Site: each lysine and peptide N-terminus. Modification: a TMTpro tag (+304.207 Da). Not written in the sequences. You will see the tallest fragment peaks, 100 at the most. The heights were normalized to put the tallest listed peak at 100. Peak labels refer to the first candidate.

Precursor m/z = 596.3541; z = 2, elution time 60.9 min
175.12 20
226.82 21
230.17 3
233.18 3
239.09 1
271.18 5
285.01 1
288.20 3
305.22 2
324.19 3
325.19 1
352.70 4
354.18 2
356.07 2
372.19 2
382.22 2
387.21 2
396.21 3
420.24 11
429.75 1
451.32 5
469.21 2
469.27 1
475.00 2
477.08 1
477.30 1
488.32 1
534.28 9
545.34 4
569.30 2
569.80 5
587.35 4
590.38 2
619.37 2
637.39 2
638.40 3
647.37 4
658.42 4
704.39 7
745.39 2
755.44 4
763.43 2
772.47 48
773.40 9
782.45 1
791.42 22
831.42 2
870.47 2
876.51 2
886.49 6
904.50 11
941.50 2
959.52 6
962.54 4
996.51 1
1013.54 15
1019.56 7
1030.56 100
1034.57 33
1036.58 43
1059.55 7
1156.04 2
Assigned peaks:
175.12,y1 +R
288.20,y2 +I
488.32,y4 +SI
545.34,y5 +G
658.42,y6 +L
772.47,y7 +N
420.24,b1 +D
534.28,b2 +N
647.37,b3 +L
704.39,b4 +G
791.42,b5 +S
904.50,b6 +I
271.18,y2-NH3
755.44,y7-NH3
886.49,b6-H2O
619.37,a3
763.43,a5
876.51,a6
587.35,precursor-H2O²⁺
372.19,NLGS internal
305.22,tag ion
Assignment: DNLGSIIR, probability 95%
Modifications: only the fixed ones; Formula: C45[13C]7H91N13[15N]2O16; Precursor mass error: -0.6 ppm; Share of listed intensity explained: 36%; Bonds covered: 7 of 7; Species: Bdellovibrio bacteriovorus; Measured neutral mass: 1190.694 Da

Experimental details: Derived from Bdellovibrio bacteriovorus HD100. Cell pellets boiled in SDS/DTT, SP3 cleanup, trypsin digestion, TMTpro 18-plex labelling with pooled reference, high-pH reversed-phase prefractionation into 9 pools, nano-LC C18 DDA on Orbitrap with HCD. Sample details: strain: HD100 and K-12 MG1655; material: cell pellet; genotype: wild type; medium: Ca/HEPES buffer. Proteolytic enzyme: trypsin. The mass spectrometer used for acquisition was Orbitrap Fusion Lumos.